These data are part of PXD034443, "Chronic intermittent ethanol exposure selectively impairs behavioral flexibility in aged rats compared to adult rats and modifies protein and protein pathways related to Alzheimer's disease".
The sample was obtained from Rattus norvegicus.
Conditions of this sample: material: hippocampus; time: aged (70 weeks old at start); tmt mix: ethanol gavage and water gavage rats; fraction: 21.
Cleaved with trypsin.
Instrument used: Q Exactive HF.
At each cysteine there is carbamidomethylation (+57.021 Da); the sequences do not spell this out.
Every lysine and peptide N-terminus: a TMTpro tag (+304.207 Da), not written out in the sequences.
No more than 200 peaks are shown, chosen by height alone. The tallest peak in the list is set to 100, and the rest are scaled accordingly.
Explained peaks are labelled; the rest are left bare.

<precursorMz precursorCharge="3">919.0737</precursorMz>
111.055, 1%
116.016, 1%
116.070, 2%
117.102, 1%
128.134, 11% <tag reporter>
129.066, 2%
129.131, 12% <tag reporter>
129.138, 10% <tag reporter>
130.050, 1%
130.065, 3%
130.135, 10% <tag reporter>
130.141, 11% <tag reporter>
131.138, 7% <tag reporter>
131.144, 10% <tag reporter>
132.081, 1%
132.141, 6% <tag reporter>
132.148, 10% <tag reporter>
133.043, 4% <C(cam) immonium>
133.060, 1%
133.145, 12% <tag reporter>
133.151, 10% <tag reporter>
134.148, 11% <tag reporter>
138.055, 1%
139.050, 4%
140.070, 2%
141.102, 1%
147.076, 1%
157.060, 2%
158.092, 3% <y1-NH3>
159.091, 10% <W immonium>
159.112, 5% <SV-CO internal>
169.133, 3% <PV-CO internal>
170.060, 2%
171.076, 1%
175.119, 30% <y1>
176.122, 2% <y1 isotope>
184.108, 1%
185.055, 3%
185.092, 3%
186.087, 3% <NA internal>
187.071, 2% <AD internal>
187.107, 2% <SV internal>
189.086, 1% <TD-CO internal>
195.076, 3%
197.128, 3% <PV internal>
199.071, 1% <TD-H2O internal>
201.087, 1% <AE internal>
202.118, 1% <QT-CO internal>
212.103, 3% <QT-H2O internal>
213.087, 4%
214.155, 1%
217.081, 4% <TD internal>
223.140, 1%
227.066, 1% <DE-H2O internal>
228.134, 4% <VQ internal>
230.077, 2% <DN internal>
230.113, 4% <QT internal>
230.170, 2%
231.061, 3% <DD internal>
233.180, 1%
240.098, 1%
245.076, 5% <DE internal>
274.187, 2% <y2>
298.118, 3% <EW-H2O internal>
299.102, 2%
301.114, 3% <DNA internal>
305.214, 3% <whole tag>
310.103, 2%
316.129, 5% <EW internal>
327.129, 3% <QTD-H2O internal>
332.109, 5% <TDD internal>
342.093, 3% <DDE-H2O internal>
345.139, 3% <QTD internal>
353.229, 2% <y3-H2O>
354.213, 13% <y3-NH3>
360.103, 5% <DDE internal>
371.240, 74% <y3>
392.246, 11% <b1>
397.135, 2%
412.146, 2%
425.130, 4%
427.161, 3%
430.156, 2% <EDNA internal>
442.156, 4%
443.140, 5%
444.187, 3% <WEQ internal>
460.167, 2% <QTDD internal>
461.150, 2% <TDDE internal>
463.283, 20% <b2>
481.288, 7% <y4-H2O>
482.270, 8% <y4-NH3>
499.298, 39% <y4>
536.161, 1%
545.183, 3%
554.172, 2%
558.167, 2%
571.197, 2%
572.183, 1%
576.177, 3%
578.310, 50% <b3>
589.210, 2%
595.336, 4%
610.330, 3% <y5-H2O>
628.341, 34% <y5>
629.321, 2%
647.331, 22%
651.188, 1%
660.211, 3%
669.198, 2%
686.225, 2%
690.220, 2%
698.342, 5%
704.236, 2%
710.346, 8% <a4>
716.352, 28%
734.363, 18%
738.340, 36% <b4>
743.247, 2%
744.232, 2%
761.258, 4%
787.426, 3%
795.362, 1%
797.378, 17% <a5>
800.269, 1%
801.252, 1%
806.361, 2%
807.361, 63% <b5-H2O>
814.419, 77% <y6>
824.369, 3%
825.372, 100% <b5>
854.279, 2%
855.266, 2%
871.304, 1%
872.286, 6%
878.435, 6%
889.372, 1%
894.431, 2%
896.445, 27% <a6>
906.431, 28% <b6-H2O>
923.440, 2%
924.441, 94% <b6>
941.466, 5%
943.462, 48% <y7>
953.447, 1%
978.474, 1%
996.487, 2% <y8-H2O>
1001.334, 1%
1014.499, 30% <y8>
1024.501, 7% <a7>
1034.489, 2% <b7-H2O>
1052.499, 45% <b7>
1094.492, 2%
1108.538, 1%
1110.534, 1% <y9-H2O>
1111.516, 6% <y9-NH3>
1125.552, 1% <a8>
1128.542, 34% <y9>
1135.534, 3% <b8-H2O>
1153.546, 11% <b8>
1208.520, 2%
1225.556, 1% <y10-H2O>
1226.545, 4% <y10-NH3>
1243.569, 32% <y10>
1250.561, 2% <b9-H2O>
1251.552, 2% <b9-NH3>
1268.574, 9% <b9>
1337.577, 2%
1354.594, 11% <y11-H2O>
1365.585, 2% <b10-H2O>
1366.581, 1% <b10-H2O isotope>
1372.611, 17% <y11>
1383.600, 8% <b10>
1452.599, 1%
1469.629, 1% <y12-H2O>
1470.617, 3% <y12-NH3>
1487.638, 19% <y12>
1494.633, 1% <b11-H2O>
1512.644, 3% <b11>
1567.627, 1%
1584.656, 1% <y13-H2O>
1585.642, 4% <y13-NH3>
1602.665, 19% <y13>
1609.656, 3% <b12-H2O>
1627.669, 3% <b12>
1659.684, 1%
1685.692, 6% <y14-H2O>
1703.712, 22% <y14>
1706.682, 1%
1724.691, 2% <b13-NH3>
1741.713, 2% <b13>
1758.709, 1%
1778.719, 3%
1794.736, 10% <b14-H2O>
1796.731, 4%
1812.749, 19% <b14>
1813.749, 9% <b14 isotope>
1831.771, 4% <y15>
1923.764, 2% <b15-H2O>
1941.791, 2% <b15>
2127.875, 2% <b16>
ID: SADCSVQTDDEDNAEWEQPVR
ID confidence: 99%
Next best: none
Calculated mass: 2754.2000 Da
Error: -0.3 ppm
Backbone bonds with an ion: 20 of 20
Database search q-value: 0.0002
Measured neutral mass: 2754.199 Da
Residues the ladder does not order: none